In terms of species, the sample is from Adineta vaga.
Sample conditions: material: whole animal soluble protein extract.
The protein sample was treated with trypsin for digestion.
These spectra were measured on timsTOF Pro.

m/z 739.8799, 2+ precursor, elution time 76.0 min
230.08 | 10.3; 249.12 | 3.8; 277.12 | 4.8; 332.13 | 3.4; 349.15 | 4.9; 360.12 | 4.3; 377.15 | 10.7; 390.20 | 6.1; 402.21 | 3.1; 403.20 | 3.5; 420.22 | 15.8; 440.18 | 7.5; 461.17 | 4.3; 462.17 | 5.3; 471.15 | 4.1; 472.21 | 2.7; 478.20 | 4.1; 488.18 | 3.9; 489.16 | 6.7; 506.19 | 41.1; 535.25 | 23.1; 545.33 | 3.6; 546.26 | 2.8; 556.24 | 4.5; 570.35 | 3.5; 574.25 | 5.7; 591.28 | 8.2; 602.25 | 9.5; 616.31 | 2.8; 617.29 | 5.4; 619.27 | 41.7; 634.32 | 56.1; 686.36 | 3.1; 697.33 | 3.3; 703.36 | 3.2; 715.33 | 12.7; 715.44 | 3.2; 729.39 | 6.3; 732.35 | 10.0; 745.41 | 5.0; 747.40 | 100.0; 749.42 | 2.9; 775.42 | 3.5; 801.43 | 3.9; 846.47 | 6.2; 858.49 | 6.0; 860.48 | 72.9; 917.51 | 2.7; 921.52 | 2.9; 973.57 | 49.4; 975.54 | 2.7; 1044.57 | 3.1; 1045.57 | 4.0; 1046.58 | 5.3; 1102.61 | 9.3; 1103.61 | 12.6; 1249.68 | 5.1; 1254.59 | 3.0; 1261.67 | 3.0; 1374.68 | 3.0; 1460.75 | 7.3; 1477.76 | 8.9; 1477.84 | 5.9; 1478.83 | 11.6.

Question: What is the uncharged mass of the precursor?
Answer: The neutral mass is 1477.745 Da, from (m/z − 1.00728) × 2.

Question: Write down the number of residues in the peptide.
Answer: A total of 13 residues.

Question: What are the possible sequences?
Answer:
1. DNFELIIVDTSGR, almost certain, 99%

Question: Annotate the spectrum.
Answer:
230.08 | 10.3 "b2"; 249.12 | 3.8 "internal FE-CO"; 277.12 | 4.8 "internal FE"; 332.13 | 3.4 "?"; 349.15 | 4.9 "a3"; 360.12 | 4.3 "b3-NH3"; 377.15 | 10.7 "b3"; 390.20 | 6.1 "internal FEL"; 402.21 | 3.1 "y4-H2O"; 403.20 | 3.5 "y4-NH3"; 420.22 | 15.8 "y4"; 440.18 | 7.5 "?"; 461.17 | 4.3 "?"; 462.17 | 5.3 "?"; 471.15 | 4.1 "?"; 472.21 | 2.7 "?"; 478.20 | 4.1 "a4"; 488.18 | 3.9 "b4-H2O"; 489.16 | 6.7 "b4-NH3"; 506.19 | 41.1 "b4"; 535.25 | 23.1 "y5"; 545.33 | 3.6 "?"; 546.26 | 2.8 "?"; 556.24 | 4.5 "?"; 570.35 | 3.5 "?"; 574.25 | 5.7 "?"; 591.28 | 8.2 "?"; 602.25 | 9.5 "b5-NH3"; 616.31 | 2.8 "y6-H2O"; 617.29 | 5.4 "y6-NH3"; 619.27 | 41.7 "b5"; 634.32 | 56.1 "y6"; 686.36 | 3.1 "?"; 697.33 | 3.3 "?"; 703.36 | 3.2 "?"; 715.33 | 12.7 "b6-NH3"; 715.44 | 3.2 "?"; 729.39 | 6.3 "y7-H2O"; 732.35 | 10.0 "b6"; 745.41 | 5.0 "?"; 747.40 | 100.0 "y7"; 749.42 | 2.9 "?"; 775.42 | 3.5 "?"; 801.43 | 3.9 "?"; 846.47 | 6.2 "?"; 858.49 | 6.0 "?"; 860.48 | 72.9 "y8"; 917.51 | 2.7 "?"; 921.52 | 2.9 "?"; 973.57 | 49.4 "y9"; 975.54 | 2.7 "?"; 1044.57 | 3.1 "?"; 1045.57 | 4.0 "?"; 1046.58 | 5.3 "?"; 1102.61 | 9.3 "y10"; 1103.61 | 12.6 "y10 iso1"; 1249.68 | 5.1 "y11"; 1254.59 | 3.0 "?"; 1261.67 | 3.0 "?"; 1374.68 | 3.0 "?"; 1460.75 | 7.3 "?"; 1477.76 | 8.9 "?"; 1477.84 | 5.9 "?"; 1478.83 | 11.6 "?".
Probably mixed in: LSSFAGAMAVGDLIK, 2+, precursor 740.40. Ions: 545.33 (y5) | 715.44 (y7) | 846.47 (y8) | 917.51 (y9) | 1045.57 (y11)